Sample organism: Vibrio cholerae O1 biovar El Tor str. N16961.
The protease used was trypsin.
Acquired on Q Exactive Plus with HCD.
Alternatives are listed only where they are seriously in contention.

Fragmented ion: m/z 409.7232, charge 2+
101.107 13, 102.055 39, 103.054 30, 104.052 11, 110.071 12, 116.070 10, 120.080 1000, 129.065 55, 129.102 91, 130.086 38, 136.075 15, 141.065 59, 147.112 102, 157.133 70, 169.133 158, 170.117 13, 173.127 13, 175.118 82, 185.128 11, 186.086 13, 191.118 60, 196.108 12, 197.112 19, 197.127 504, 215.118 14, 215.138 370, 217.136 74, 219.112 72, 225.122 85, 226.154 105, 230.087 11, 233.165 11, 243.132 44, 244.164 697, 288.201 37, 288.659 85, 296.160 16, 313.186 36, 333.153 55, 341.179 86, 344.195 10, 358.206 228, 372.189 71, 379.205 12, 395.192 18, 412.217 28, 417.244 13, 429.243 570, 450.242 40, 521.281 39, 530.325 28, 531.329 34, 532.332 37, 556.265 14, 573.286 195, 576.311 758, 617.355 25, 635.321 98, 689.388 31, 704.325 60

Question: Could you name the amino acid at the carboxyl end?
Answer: Lysine, K.

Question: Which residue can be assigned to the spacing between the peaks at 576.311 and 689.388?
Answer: Gap 113.077: leucine or isoleucine (L/I), residue mass 113.084.

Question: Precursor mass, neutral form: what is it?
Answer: By the relation M = (m/z − 1.00728) × 2, M is 817.432 Da.

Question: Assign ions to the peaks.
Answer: [(120.08, "immonium F"), (576.31, "y5"), (244.16, "y2"), (429.24, "y4"), (215.14, "a2"), (358.21, "y3"), (226.15, "y2-H2O"), (147.11, "y1"), (129.10, "y1-H2O"), (341.18, "y3-NH3"), (225.12, "b2-H2O"), (288.66, "y5 2+"), (219.11, "internal-FA"), (372.19, "b3-H2O"), (191.12, "internal-FA-CO"), (333.15, "internal-FAN"), (243.13, "b2"), (102.06, "a1"), (130.09, "y1-NH3"), (689.39, "y6"), (412.22, "y4-NH3"), (186.09, "internal-AN"), (101.11, "immonium K")]

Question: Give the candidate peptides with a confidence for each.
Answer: ELFANPK [0.99]

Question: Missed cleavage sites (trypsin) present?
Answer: None were missed.

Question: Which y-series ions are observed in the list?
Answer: y1, y2, y3, y4, y5 and y6.

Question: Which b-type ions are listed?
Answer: b2.